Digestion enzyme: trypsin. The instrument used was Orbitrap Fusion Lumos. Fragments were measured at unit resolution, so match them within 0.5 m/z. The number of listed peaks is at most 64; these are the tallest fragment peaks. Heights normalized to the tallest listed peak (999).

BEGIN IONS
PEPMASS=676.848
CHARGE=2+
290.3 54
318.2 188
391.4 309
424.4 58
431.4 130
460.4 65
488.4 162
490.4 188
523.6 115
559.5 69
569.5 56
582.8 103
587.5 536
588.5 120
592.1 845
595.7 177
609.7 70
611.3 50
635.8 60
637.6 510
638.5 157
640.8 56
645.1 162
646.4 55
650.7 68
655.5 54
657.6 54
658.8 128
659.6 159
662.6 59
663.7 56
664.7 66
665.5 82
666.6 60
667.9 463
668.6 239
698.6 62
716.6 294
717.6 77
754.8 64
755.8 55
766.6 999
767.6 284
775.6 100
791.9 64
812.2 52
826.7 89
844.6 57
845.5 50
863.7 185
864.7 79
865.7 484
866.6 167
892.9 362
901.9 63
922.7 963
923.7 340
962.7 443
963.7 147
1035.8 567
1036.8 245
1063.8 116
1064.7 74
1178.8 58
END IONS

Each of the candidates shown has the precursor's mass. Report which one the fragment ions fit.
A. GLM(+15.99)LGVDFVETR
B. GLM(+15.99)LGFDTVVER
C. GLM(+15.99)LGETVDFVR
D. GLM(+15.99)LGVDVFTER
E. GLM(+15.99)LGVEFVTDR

Candidate E: GLM(+15.99)LGVEFVTDR. Per candidate, the matched b and y ions number 10 for A, 8 for B, 9 for C, 10 for D and 18 for E.

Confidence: near certain, 99%
Fragment annotation:
  318.2 b3
  391.4 y3
  431.4 b4
  460.4 a5
  488.4 b5
  490.4 y4
  559.5 a6
  569.5 b6-H2O
  587.5 b6
  588.5 b6 isotope
  592.1 y10 2+
  637.6 y5
  638.5 y5 isotope
  667.9 prec-H2O 2+
  698.6 b7-H2O
  716.6 b7
  717.6 b7 isotope
  766.6 y6
  767.6 y6 isotope
  863.7 b8
  864.7 b8 isotope
  865.7 y7
  866.6 y7 isotope
  922.7 y8
  923.7 y8 isotope
  962.7 b9
  963.7 b9 isotope
  1035.8 y9
  1036.8 y9 isotope
  1063.8 b10
  1064.7 b10 isotope
  1178.8 b11